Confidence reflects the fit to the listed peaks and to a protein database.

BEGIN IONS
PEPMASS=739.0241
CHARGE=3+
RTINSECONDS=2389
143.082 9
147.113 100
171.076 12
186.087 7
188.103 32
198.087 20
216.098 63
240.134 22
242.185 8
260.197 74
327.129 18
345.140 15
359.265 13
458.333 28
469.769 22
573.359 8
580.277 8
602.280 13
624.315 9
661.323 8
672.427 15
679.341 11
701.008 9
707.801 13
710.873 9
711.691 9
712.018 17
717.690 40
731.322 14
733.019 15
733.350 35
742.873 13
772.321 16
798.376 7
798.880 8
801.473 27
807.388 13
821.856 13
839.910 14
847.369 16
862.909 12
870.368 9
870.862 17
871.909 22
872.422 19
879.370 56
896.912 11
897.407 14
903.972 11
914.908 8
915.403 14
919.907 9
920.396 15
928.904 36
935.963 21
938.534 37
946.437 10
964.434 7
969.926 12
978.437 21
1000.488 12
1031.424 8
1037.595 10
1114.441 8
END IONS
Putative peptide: NTEKEEGNEM[Oxidation]VHEVDVVIK
Confidence: high
Next best: none found
Mods: oxidation on M10
Molecular formula: C92H151N25O36S
Matched intensity: 80%
Cleavages seen: 16 of 18
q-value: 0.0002
Protein: Coagulation factor X (F10, O88947)
Residues: 289-307
Stretches of unproven order: G7-E9
Assignments:
  147.113 y1
  260.197 y2
  359.265 y3
  458.333 y4
  573.359 y5
  672.427 y6
  801.473 y7
  938.534 y8
  469.769 y8++
  1037.595 y9
  742.873 y13++
  807.388 y14++
  871.909 y15++
  935.963 y16++
  624.315 y16+++
  1000.488 y17++
  701.008 y18+++
  216.098 b2
  345.140 b3
  602.280 b5
  731.322 b6
  1031.424 b9
  707.801 b12++
  772.321 b13++
  821.856 b14++
  879.370 b15++
  928.904 b16++
  978.437 b17++
  242.185 y2-H2O
  710.873 y13-CH4SO++
  798.880 y14-NH3++
  862.909 y15-H2O++
  198.087 b2-H2O
  327.129 b3-H2O
  870.368 b15-H2O++
  870.862 b15-NH3++
  919.907 b16-H2O++
  920.396 b16-NH3++
  969.926 b17-NH3++
  188.103 a2
  717.690 prec-CH4SO+++
  733.019 prec-H2O+++
  733.350 prec-NH3+++

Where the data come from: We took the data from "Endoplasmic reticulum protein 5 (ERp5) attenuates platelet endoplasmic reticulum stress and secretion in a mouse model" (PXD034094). Species: Mus musculus. Recorded for this sample: genotype: wild type; material: platelet releasate; treatment: thrombin 0.5 U/ml; time: 5 min; sex: male. Proteolysis: trypsin. The spectra come from Q Exactive HF, and fragmentation was by HCD.